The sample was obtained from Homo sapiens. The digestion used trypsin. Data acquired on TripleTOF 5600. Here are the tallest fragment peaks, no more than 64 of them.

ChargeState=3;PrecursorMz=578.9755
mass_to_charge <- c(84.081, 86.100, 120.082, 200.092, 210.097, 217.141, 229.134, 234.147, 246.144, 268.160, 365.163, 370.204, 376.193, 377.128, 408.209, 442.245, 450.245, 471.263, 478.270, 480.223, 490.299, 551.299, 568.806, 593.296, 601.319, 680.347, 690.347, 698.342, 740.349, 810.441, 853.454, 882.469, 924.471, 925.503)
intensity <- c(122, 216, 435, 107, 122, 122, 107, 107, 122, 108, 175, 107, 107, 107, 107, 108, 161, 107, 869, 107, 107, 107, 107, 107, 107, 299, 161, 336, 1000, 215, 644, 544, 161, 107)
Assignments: {"Imm-K-NH3": 84.08, "Imm-L/I": 86.10, "Imm-F": 120.08, "y2": 234.15, "LFD internal": 376.19, "y4": 478.27, "y5": 593.30, "b7": 698.34, "y7": 853.45, "b9": 882.47}
Plausible peptides:
1) GPLTEAELALFDPFSK (90%)
Modified residues: none | Chemical formula: C81H123N17O25 | Theoretical neutral mass: 1733.8876 Da | Precursor error: +9.8 ppm | Bonds covered: 5 of 15 | Source protein: Sorting nexin-15 (SNX15, Q9NRS6) | Location: 205-220 | Species: Homo sapiens | Observed mass: 1733.905 Da | Residues whose order the peaks leave open: G1-E7, L8-A9, L10-F11, P13-F14, S15-K16